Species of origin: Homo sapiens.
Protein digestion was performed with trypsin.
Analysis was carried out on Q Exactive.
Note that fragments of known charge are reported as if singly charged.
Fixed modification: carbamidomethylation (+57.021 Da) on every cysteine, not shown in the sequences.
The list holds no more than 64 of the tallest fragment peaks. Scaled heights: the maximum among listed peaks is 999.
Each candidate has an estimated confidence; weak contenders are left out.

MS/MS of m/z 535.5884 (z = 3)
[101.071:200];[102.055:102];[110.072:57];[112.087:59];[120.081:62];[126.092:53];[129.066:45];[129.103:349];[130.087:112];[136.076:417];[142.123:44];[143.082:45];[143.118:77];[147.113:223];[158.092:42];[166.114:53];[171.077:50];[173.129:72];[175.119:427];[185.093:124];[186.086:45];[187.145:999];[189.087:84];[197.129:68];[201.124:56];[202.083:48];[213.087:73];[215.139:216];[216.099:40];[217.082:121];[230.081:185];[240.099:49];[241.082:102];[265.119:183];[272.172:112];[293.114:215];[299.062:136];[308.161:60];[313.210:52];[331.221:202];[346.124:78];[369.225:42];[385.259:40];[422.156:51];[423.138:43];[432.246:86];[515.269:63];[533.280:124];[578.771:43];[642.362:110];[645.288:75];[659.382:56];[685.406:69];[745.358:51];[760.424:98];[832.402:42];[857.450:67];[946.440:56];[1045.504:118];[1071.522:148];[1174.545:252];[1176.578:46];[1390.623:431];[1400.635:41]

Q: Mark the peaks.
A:
* 102.055 = immonium E
* 112.087 = immonium R-NH3
* 158.092 = y(1)-NH3
* 166.114 = y(2)++
* 175.119 = y(1)
* 185.093 = SP internal
* 187.145 = a(2)
* 189.087 = TD-CO internal
* 197.129 = b(2)-H2O
* 202.083 = NS internal
* 213.087 = PD internal
* 215.139 = b(2)
* 217.082 = TD internal
* 313.210 = y(2)-H2O
* 331.221 = y(2)
* 346.124 = TDE internal
* 515.269 = y(4)-H2O
* 533.280 = y(4)
* 578.771 = y(10)-H2O++
* 645.288 = y(11)++
* 745.358 = y(6)
* 946.440 = y(8)
* 1045.504 = y(9)
* 1174.545 = y(10)
* 1390.623 = y(12)

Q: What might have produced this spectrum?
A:
1) TLTDEVNSPDSDRR, probability 0.99

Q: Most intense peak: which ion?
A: m/z: 187.145 | Ion: a(2) | Description: the first 2 residues (TL), charge 1+, minus CO

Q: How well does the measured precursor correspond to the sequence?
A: The deviation from the calculated m/z of 535.5885 is -0.3 ppm.

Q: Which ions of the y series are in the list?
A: y1, y2, y4, y6, y8, y9, y10, y11 and y12.